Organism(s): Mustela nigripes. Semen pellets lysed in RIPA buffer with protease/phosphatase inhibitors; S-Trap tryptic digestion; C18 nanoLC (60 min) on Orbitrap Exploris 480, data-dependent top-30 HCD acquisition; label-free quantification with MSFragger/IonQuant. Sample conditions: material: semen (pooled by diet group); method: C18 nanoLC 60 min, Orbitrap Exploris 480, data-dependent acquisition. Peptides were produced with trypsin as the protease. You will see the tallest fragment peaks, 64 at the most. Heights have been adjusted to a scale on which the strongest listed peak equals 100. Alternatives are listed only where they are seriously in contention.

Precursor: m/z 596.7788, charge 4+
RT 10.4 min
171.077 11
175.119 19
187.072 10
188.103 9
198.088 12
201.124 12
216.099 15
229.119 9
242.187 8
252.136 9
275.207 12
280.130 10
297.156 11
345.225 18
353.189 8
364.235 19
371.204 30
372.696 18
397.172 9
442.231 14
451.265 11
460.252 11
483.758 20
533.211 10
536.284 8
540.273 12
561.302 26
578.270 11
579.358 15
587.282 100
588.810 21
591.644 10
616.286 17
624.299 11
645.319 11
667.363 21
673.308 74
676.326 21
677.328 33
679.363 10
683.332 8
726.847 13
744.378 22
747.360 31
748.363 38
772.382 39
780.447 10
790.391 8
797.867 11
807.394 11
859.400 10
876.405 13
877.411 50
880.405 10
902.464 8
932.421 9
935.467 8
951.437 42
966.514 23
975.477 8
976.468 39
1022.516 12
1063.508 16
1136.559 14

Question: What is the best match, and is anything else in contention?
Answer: C(+57.02)LRGEGVC(+57.02)STQNSQQC(+57.02)MLKK (99%)

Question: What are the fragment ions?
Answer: 275.207 -> y2, 616.286 -> b5, 624.299 -> y10-NH3^2, 673.308 -> b6, 679.363 -> y5, 683.332 -> y11^2, 726.847 -> y12^2, 744.378 -> a7, 772.382 -> b7, 790.391 -> y6-NH3, 797.867 -> y13-H2O^2, 876.405 -> y15-NH3^2, 932.421 -> b8, 935.467 -> y7, 1022.516 -> y8, 1136.559 -> y9

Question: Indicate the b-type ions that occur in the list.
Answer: b5, b6, b7 and b8.

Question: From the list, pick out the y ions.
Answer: y2, y5, y7, y8, y9, y11 and y12.